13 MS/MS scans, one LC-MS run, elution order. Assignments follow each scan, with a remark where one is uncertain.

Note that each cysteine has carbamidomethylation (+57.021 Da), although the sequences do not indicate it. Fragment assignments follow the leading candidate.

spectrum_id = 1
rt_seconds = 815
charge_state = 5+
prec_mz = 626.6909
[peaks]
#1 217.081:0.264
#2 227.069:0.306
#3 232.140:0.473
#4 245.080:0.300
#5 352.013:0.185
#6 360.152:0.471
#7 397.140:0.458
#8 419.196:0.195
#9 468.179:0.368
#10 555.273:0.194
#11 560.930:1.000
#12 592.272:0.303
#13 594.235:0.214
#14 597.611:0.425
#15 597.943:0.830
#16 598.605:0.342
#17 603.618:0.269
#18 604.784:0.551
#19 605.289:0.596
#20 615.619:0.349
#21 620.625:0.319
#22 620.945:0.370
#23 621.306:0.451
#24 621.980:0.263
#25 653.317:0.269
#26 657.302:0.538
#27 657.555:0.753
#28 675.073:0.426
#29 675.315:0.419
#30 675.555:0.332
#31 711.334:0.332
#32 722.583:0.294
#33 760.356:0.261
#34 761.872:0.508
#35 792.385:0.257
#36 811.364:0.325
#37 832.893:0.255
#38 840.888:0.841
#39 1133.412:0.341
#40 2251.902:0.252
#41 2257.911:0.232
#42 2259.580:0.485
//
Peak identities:
mz,ion
232.140,y2
604.784,y11++
711.334,y13++
761.872,y14++
840.888,y16++
560.930,y16+++
603.618,y17+++
245.080,b2
227.069,b2-H2O
1133.412,b11-H2O
217.081,a2
605.289,y11++ M+1
Possible peptides:
- EDSTADDSKDSVAQGTTNVHSSEHAGRN[Deamidated]GR	about even, 60%
Precursor neutral mass: 3128.418 Da

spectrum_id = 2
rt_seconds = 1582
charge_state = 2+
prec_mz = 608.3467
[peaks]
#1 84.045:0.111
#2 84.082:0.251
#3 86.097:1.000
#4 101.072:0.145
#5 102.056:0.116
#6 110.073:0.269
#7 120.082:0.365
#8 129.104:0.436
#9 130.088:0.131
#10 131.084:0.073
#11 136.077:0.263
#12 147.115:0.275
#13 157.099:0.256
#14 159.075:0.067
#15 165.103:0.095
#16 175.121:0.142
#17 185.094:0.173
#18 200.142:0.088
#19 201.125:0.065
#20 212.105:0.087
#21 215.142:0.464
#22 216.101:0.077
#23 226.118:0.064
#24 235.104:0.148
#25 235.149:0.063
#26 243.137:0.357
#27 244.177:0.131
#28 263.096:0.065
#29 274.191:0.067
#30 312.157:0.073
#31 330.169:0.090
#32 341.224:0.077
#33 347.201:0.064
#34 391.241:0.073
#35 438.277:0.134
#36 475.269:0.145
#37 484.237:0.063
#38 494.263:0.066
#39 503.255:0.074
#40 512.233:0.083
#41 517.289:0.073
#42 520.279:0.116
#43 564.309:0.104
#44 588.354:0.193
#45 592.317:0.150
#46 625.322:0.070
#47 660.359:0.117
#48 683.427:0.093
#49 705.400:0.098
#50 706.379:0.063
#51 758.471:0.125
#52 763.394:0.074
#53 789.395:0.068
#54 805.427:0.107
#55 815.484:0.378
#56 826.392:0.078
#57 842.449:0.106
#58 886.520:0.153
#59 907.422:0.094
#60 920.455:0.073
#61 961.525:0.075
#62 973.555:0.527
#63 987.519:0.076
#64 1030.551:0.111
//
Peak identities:
mz,ion
175.121,y1
475.269,y4
588.354,y5
815.484,y8
886.520,y9
973.555,y10
243.137,b2
330.169,b3
683.427,y6-H2O
312.157,b3-H2O
215.142,a2
216.101,internal SAG
341.224,internal GGLI
84.045,Imm-E-H2O
86.097,Imm-L/I
101.072,Imm-Q
102.056,Imm-E
Possible peptides:
- LESAGGLIQTAR	almost certain, 99%
Intensity explained: 42%; Bonds covered: 6 of 11; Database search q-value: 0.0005; Precursor neutral mass: 1214.679 Da; Order not shown by the fragments: L1-E2, G5-L7, Q9-A11

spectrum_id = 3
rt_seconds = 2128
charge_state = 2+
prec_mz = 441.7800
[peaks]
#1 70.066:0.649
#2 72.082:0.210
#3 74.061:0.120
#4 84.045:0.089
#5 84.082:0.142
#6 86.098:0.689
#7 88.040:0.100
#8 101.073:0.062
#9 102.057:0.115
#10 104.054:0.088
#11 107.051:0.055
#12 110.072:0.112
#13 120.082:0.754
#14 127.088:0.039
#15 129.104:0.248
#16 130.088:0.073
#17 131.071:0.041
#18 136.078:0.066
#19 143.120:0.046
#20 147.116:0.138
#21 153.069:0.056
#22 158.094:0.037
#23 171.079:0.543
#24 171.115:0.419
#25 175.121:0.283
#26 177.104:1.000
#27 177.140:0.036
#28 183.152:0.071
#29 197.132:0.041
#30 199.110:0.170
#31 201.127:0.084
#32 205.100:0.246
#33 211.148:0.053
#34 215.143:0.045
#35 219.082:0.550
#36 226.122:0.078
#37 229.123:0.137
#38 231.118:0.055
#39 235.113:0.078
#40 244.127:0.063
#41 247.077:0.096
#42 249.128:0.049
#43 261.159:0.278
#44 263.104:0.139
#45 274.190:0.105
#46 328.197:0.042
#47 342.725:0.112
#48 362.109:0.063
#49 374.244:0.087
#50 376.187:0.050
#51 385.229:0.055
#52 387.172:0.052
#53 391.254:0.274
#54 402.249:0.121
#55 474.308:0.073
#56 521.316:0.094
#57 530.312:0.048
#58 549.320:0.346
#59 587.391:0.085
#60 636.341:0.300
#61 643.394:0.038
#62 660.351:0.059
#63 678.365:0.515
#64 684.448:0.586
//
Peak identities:
mz,ion
175.121,y1
274.190,y2
474.308,y4
587.391,y5
684.448,y6
342.725,y6++
391.254,y7++
199.110,b2
158.094,y1-NH3
74.061,a1
171.115,a2
70.066,Imm-P
72.082,Imm-V
86.098,Imm-L/I
Possible peptides:
- TPPLLSVR	almost certain, 99%
Intensity explained: 33%; Bonds covered: 6 of 7; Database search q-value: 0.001; Precursor neutral mass: 881.545 Da; Order not shown by the fragments: L5-S6

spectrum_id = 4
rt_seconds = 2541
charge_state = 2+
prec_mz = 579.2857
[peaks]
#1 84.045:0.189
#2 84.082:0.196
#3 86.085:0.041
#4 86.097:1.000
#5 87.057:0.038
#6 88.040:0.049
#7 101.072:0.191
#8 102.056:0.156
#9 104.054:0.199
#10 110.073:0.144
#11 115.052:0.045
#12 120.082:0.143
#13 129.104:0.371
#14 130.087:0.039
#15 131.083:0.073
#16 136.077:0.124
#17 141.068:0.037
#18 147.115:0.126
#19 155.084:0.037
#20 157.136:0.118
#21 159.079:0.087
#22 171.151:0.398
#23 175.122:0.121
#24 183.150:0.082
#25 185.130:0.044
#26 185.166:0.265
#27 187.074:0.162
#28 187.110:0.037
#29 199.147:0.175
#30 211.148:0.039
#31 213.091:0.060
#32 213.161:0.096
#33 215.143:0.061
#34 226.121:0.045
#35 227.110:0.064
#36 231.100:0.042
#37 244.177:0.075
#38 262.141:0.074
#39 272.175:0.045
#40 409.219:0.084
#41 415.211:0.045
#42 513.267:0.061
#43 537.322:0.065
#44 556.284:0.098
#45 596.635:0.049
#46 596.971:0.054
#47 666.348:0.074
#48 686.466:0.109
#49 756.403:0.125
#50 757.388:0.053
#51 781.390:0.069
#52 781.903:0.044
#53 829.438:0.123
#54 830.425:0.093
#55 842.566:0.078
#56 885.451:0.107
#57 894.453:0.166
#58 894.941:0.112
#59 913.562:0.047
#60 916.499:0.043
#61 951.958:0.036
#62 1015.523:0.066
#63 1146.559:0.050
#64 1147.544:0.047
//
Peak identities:
mz,ion
147.115,y1
262.141,y2
556.284,y4
756.403,y6
885.451,y7
115.052,b2
129.104,y1-H2O
130.087,y1-NH3
87.057,a2
84.045,Imm-E-H2O
84.082,Imm-K-NH3
86.097,Imm-L/I
88.040,Imm-D
102.056,Imm-E
120.082,Imm-F
Possible peptides:
- GGGTESLFFDK	highly likely, 90%
Intensity explained: 38%; Bonds covered: 6 of 10; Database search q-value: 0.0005; Precursor neutral mass: 1156.557 Da; Order not shown by the fragments: G3-T4, S6-L7

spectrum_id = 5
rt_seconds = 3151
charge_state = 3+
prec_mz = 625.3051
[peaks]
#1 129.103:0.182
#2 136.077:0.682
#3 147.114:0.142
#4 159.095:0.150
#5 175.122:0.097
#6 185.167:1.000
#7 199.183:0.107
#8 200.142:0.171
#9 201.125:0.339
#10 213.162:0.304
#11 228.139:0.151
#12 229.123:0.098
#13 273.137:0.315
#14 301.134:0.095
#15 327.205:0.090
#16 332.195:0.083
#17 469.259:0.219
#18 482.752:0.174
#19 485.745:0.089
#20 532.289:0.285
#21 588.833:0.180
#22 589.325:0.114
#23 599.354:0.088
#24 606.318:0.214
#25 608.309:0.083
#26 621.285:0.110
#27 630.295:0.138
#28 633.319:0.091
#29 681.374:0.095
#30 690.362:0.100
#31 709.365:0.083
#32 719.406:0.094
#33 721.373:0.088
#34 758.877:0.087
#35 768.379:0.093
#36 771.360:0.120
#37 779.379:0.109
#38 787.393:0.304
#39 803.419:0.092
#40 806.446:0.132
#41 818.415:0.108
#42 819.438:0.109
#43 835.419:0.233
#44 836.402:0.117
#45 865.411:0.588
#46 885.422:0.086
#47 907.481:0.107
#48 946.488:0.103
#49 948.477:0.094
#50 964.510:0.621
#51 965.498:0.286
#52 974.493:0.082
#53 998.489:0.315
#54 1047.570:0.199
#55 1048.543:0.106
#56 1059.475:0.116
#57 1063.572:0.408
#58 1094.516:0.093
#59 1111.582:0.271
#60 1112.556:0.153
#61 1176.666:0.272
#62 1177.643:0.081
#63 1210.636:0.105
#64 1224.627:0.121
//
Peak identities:
mz,ion
175.122,y1
621.285,y6
865.411,y8
758.877,y15++
787.393,y16++
301.134,b2
273.137,a2
159.095,Imm-W
Possible peptides:
- NWGGSLSLGHPFGATGCR	highly likely, 90%
Intensity explained: 15%; Bonds covered: 5 of 17; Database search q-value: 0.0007; Precursor neutral mass: 1872.893 Da; Order not shown by the fragments: N1-W2, G4-H10, P11-F12, G13-C17

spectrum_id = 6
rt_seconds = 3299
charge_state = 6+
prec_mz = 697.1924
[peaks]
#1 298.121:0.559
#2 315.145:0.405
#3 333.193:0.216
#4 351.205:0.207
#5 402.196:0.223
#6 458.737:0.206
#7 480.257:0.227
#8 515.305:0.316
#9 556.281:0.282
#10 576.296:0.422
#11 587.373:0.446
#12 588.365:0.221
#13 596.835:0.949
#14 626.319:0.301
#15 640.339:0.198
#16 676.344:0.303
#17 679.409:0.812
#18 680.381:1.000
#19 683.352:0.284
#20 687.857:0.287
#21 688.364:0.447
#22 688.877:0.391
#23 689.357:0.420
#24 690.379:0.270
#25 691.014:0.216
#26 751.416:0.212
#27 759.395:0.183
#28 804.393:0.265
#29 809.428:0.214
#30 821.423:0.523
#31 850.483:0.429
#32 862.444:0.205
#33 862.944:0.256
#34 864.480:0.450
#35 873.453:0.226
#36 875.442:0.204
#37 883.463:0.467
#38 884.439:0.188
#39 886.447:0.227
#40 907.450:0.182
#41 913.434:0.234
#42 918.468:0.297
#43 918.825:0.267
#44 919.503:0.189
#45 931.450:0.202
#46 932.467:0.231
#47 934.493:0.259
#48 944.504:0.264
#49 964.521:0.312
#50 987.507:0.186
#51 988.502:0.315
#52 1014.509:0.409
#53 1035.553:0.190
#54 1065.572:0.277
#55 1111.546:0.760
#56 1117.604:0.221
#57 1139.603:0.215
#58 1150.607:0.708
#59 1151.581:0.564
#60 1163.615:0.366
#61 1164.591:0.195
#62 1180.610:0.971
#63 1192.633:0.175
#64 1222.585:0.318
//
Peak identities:
mz,ion
1150.607,y10
862.444,y15++
1117.604,y19++
315.145,b2
298.121,b2-NH3
1222.585,b11-NH3
862.944,y15++ M+1
Possible peptides:
- WQPTASEPVKDADPHFHHFLLSQTEKPAVCYQAITK at M+1	about even, 50%
- WQPTASEPVKDADPHFHHFLLSQTEKPAVCYQ[Deamidated]AITK	less likely, 10%
The 1 Da shift has two readings: isotope or deamidation.
Precursor neutral mass: 4177.111 Da (M+1 peak)

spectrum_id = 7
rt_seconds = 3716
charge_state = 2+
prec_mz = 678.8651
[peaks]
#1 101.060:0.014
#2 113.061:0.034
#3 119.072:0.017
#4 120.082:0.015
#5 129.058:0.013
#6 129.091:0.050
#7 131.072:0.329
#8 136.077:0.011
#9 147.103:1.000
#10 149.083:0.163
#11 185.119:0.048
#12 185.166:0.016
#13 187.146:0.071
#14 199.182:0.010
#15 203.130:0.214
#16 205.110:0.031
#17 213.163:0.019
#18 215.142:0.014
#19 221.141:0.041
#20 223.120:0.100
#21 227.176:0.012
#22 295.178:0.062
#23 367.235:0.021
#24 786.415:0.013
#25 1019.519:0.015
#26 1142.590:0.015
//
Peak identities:
mz,ion
786.415,y6
1142.590,y9
215.142,b2
187.146,a2
136.077,Imm-Y
Possible peptides:
- TIDQLYLEYAK	less likely, 30%
Precursor neutral mass: 1355.716 Da

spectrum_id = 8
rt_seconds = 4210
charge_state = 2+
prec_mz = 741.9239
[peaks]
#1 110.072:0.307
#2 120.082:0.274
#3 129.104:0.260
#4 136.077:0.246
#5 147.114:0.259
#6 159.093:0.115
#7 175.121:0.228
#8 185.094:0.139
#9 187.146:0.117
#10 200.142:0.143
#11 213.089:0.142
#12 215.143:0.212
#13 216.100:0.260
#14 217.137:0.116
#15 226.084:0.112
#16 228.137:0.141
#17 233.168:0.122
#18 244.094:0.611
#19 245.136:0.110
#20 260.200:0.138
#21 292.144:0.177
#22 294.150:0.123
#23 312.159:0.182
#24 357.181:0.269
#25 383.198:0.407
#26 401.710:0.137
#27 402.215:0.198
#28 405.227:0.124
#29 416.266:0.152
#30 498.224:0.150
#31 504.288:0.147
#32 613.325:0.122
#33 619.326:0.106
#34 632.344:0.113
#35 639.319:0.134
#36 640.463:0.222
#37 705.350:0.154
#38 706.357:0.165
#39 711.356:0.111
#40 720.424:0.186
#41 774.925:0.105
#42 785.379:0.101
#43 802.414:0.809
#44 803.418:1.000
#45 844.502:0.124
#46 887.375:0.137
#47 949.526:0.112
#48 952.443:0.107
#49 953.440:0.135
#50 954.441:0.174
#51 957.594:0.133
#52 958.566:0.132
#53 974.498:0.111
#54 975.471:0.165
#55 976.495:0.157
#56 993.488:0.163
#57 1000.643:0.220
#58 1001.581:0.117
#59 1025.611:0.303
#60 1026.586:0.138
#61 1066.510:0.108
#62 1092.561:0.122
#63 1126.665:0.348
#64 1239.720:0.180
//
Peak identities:
mz,ion
147.114,y1
260.200,y2
1025.611,y10
1126.665,y11
1239.720,y12
244.094,b2
357.181,b3
129.104,y1-H2O
226.084,b2-H2O
498.224,b5-NH3
1092.561,b11-H2O
216.100,a2
Possible peptides:
- NELTGDNVGPLILK	more likely than not, 70%
Precursor neutral mass: 1481.833 Da

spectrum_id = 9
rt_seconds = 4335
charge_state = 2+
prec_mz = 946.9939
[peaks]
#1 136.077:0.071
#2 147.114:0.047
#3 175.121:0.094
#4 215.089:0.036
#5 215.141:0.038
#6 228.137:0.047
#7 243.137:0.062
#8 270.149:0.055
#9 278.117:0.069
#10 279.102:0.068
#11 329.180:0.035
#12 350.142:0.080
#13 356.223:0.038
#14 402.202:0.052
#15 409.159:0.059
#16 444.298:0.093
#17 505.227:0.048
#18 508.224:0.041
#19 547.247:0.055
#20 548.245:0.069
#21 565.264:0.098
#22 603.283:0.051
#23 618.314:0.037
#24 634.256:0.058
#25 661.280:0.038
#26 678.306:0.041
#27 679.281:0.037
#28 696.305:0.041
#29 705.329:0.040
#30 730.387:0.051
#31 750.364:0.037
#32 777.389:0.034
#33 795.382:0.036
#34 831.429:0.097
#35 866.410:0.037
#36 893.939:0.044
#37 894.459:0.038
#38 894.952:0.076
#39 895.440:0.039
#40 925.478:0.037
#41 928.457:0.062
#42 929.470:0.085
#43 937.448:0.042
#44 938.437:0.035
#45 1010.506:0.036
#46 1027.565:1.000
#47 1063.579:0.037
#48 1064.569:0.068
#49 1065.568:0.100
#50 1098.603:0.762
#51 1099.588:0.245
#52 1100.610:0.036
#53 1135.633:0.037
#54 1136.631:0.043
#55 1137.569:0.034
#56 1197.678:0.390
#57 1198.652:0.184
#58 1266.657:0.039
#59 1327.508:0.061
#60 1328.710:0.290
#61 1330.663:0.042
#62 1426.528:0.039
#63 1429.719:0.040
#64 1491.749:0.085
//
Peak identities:
mz,ion
175.121,y1
444.298,y4
730.387,y7
831.429,y8
1027.565,y10
1098.603,y11
1197.678,y12
1328.710,y13
1491.749,y14
402.202,b4
565.264,b5
696.305,b6
795.382,b7
866.410,b8
894.459,y17-H2O++
894.952,y17-NH3++
270.149,b3-H2O
547.247,b5-H2O
548.245,b5-NH3
678.306,b6-H2O
679.281,b6-NH3
228.137,internal IN
278.117,internal NY
409.159,internal NYM
508.224,internal NYMV
136.077,Imm-Y
Possible peptides:
- SSINYMVAPVTGNDVGIR	almost certain, 99%
Intensity explained: 64%; Bonds covered: 9 of 17; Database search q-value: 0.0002; Precursor neutral mass: 1891.973 Da; Order not shown by the fragments: S1-N4, P9-V10, G12-D14, V15-I17

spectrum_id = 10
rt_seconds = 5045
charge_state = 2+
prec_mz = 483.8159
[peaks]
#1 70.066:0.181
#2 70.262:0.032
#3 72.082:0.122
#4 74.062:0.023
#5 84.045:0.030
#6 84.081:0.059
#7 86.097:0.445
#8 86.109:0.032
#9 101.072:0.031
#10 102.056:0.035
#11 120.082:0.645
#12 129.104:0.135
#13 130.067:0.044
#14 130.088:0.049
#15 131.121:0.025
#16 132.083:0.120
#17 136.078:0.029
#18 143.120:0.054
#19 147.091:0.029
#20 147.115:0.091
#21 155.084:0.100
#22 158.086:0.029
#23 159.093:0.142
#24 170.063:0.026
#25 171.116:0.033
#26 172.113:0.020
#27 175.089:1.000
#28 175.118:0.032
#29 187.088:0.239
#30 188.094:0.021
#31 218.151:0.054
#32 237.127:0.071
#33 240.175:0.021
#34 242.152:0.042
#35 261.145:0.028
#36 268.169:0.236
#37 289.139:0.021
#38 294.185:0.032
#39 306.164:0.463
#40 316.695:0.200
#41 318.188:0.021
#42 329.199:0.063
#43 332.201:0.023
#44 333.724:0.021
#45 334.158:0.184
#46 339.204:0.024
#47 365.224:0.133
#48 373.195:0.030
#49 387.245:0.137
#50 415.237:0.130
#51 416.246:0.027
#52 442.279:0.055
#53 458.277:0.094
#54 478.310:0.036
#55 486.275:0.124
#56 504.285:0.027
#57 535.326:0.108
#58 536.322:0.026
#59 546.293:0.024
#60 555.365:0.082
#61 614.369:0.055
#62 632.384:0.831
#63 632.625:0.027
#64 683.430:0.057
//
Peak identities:
mz,ion
175.118,y1
329.199,y3
442.279,y4
555.365,y5
683.430,y6
171.116,b2
143.120,a2
70.066,Imm-P
84.045,Imm-Q-NH3
86.097,Imm-L/I
101.072,Imm-Q
Possible peptides:
- GLLQLLPGR	about even, 60%
Precursor neutral mass: 965.617 Da

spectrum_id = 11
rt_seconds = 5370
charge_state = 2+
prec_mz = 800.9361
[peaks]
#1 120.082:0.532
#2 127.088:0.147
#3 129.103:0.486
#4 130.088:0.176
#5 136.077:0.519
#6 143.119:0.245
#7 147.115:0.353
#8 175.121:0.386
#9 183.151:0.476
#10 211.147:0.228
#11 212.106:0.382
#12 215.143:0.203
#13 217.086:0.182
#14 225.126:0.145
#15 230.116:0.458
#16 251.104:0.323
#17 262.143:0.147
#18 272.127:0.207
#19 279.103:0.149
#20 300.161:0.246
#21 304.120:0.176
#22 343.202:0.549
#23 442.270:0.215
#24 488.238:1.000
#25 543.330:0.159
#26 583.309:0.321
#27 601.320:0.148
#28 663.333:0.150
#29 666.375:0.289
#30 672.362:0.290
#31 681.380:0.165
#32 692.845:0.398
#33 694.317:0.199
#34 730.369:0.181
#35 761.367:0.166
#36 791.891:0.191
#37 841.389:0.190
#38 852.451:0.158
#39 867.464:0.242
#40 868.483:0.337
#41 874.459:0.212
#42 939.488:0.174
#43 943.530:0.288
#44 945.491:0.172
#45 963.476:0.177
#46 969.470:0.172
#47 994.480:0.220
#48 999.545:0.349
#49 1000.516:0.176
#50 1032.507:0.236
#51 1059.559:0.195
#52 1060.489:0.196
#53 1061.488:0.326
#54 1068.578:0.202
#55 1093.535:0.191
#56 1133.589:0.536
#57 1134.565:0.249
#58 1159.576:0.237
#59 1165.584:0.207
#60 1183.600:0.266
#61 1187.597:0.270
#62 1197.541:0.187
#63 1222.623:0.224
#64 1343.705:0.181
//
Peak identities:
mz,ion
147.115,y1
761.367,y7
874.459,y8
945.491,y9
1032.507,y10
1133.589,y11
1343.705,y13
672.362,y13++
1068.578,b11
129.103,y1-H2O
130.088,y1-NH3
Possible peptides:
- SGLPITSAIDLEDAAK	highly likely, 90%
Intensity explained: 18%; Bonds covered: 8 of 15; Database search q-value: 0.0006; Precursor neutral mass: 1599.858 Da; Order not shown by the fragments: S1-L3, P4-I5, D10-L11, E12-A15

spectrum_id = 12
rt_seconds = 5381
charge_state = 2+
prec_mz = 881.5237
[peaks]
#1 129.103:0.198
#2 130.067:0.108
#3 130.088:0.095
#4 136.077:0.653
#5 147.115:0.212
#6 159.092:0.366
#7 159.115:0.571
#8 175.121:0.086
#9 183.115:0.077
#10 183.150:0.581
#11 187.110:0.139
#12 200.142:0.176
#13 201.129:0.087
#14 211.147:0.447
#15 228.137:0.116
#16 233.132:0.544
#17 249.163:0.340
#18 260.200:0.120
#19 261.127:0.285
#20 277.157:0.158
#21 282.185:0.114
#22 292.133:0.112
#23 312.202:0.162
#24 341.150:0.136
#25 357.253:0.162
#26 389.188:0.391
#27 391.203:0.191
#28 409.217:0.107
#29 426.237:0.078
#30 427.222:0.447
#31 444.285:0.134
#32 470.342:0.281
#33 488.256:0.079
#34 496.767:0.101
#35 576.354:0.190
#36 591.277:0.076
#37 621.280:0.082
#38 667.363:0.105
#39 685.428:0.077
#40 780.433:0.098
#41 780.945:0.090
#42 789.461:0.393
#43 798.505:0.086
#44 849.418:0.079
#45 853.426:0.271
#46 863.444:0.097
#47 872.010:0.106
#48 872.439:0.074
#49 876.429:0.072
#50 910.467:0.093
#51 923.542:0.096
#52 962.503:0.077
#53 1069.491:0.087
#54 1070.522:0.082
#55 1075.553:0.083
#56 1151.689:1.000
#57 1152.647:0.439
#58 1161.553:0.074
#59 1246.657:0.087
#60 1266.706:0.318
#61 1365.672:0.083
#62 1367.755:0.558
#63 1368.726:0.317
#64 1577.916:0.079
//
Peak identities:
mz,ion
147.115,y1
260.200,y2
357.253,y3
444.285,y4
685.428,y6
798.505,y7
1151.689,y10
576.354,y10++
1266.706,y11
1367.755,y12
1577.916,y14
789.461,y14++
282.185,b3
129.103,y1-H2O
130.088,y1-NH3
780.433,y14-H2O++
780.945,y14-NH3++
341.150,internal DPQ
426.237,internal QLSP
427.222,internal PITD
Possible peptides:
- LAPITDPQQLQLSPLK	almost certain, 99%
Intensity explained: 35%; Bonds covered: 11 of 15; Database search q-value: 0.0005; Precursor neutral mass: 1761.033 Da; Order not shown by the fragments: L1-A2, P7-Q9, Q11-L12

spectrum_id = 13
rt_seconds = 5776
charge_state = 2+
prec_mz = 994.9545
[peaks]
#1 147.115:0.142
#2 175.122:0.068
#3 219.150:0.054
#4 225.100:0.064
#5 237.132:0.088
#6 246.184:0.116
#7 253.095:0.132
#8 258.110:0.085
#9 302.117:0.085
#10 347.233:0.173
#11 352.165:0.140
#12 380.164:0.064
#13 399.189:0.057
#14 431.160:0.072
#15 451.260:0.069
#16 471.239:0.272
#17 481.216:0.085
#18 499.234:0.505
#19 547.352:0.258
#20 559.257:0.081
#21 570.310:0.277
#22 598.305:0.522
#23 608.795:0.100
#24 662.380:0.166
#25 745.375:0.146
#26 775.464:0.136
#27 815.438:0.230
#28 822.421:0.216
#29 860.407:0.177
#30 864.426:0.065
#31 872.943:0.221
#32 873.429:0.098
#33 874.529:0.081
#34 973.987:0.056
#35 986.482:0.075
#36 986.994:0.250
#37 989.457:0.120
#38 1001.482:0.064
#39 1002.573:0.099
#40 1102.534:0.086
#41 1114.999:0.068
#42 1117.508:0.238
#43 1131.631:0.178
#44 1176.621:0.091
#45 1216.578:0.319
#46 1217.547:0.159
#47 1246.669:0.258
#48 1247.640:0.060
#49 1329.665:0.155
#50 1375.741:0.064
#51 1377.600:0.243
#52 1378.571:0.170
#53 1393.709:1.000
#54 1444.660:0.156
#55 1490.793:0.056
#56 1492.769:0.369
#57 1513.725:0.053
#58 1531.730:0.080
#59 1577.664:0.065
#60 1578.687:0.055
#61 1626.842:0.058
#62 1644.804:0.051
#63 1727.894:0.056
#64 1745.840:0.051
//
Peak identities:
mz,ion
175.122,y1
451.260,y3
1001.482,y8
1102.534,y9
1217.547,y10
1377.600,y11
1577.664,y13
499.234,b4
481.216,b4-H2O
Possible peptides:
- YTFSICDTSNFSDYIR	highly likely, 90%
Intensity explained: 14%; Bonds covered: 8 of 15; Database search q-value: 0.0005; Precursor neutral mass: 1987.894 Da; Order not shown by the fragments: Y1-F3, S9-D13, Y14-I15

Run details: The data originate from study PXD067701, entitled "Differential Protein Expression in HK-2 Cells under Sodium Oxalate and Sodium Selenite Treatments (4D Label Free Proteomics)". The sample was prepared from Homo sapiens. Proteins were proteolysed with trypsin. Which instrument and fragmentation? Q Exactive and HCD.